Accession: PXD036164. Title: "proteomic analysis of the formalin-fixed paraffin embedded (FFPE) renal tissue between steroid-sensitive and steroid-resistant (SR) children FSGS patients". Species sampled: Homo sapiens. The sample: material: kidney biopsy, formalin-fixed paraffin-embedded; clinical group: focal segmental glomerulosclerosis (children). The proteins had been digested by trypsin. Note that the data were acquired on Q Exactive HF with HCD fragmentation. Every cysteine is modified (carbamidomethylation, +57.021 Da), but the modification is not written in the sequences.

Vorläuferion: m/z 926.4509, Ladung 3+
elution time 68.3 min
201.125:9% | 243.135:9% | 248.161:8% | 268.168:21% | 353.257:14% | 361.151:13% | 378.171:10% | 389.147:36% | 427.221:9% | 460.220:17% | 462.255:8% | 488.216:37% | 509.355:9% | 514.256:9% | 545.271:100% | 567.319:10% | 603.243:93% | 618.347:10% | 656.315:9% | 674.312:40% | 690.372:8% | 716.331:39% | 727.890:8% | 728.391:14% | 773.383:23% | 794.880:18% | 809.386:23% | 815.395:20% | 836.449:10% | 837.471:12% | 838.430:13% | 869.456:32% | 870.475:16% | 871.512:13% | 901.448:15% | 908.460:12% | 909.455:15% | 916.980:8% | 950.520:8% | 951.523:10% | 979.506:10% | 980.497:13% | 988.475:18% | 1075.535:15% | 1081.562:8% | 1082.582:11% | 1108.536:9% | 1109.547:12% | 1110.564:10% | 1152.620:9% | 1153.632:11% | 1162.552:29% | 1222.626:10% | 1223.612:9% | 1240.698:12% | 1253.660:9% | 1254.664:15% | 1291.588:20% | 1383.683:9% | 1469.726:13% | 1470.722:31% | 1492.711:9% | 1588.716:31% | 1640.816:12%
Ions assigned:
* 545.271 = y5
* 674.312 = y6
* 773.383 = y7
* 901.448 = y8
* 988.475 = y9
* 1162.552 = y11
* 1291.588 = y12
* 794.880 = y15 2+
* 389.147 = b3
* 488.216 = b4
* 603.243 = b5
* 716.331 = b6
* 815.395 = b7
* 656.315 = y6-H2O
* 1469.726 = b14-NH3
* 361.151 = a3
* 460.220 = a4
* 201.125 = internal SL
* 243.135 = internal LE
* 378.171 = internal YVD
* 427.221 = internal PSLE
* 514.256 = internal PSLES
Candidates:
#1 [-17.0265]-QNYVDLVSSLSPSLESSSQVEPGTDR	0.99
PTMs: cyclisation to pyroglutamate on the N-terminus | Theoretical neutral mass: 2776.3039 Da | Matched intensity: 52% | Backbone bonds with an ion: 13 of 25 | Organism: Homo sapiens | Order not fixed by the main ion series: Q1-Y3, S8-S11, P12-L14, P22-R26